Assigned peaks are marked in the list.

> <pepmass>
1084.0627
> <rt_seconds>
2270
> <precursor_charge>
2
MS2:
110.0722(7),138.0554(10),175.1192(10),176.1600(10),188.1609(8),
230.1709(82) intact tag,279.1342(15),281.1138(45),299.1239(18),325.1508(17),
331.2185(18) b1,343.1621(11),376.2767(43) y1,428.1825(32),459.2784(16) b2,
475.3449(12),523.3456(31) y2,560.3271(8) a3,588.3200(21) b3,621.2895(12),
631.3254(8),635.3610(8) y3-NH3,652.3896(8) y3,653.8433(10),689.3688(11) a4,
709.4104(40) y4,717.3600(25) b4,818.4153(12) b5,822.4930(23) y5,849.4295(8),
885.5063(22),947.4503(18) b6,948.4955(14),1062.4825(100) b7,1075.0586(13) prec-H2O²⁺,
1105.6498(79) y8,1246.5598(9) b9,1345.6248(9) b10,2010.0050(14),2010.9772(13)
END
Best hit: (+229.16)-TQEETEDPSVIGEFK(+229.16) - confident, 99%
Modified residues: a TMT 6/10/11-plex tag on the N-terminus and a TMT 6/10/11-plex tag on K15
Molecular formula: C89[13C]8H153N19[15N]2O34
Theoretical neutral mass: 2166.1098 Da
Error: +0.5 ppm
Explained intensity: 66%
Cleavages seen: 13 of 14
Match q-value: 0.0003
Taxon: Homo sapiens
Observed mass: 2166.111 Da

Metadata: Species sampled: Homo sapiens. Cleavage enzyme: trypsin. Measured on Q Exactive (HCD).